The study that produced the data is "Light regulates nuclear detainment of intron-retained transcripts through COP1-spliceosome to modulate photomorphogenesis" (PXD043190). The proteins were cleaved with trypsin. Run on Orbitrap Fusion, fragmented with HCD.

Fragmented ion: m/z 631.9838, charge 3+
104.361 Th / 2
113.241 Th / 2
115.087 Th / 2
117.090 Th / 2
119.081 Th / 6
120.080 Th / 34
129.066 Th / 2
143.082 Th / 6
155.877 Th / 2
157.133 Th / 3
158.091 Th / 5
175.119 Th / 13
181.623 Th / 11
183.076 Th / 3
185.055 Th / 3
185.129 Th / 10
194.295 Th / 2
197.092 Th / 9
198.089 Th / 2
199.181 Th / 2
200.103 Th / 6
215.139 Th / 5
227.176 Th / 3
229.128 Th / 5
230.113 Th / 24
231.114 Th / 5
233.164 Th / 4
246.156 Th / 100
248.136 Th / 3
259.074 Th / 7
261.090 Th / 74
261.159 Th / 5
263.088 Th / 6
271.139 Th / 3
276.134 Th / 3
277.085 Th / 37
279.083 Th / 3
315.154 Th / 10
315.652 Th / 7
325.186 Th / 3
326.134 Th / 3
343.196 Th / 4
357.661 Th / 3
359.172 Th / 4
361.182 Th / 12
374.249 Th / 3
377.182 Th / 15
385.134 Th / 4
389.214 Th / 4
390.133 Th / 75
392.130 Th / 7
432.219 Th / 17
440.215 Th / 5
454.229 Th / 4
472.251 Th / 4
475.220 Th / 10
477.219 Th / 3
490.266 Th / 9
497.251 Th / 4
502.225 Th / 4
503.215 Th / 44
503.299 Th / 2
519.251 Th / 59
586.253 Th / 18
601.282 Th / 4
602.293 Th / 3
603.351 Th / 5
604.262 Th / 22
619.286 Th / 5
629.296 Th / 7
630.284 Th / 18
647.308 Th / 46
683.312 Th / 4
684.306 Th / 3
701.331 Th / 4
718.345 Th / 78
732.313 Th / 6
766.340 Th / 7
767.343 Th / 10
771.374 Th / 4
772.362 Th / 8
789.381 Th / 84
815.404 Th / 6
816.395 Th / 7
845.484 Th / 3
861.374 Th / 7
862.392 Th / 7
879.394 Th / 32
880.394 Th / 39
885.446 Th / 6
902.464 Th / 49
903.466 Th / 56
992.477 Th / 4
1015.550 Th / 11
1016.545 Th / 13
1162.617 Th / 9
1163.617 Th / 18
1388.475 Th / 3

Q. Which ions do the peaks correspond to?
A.
175.119	y(1)
246.156	y(2)
361.182	y(3)
432.219	y(4)
519.251	y(5)
647.308	y(6)
718.345	y(7)
789.381	y(8)
902.464	y(9)
1015.550	y(10)
1162.617	y(11)
261.090	b(2)
390.133	b(3)
503.215	b(4)
604.262	b(5)
879.394	b(7)
992.477	b(8)
158.091	y(1)-NH3
229.128	y(2)-NH3
502.225	y(5)-NH3
629.296	y(6)-H2O
630.284	y(6)-NH3
315.154	y(6)-H2O++
771.374	y(8)-H2O
772.362	y(8)-NH3
885.446	y(9)-NH3
197.092	b(2)-CH4SO
326.134	b(3)-CH4SO
586.253	b(5)-H2O
861.374	b(7)-H2O
475.220	a(4)
115.087	int. AA-CO
143.082	int. AA
157.133	int. LA-CO
185.129	int. LA
199.181	int. LL-CO
200.103	int. AQ
215.139	int. IT
227.176	int. LL
230.113	int. TQ
233.164	int. FL-CO
248.136	int. QF-CO
259.074	int. M(+15.99)E-H2O
261.159	int. FL
271.139	int. AAQ
276.134	int. QF
277.085	int. M(+15.99)E
325.186	int. ITQ-H2O
343.196	int. ITQ
359.172	int. TQF-H2O
377.182	int. TQF
389.214	int. QFL
490.266	int. ITQF
120.080	immonium F
1016.545	y(10) isotope

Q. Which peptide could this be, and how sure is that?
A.
- (+42.01)-AM(+15.99)EITQFLLAAQSADAR	0.99

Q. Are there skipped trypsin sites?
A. No missed cleavages.

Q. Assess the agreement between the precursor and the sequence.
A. m/z (calc) = 631.9840; error = -0.3 ppm.

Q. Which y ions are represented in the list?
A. y1, y2, y3, y4, y5, y6, y7, y8, y9, y10 and y11.

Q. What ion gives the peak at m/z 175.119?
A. The signal at m/z 175.119 corresponds to y(1), namely the last residue (R), charge 1+.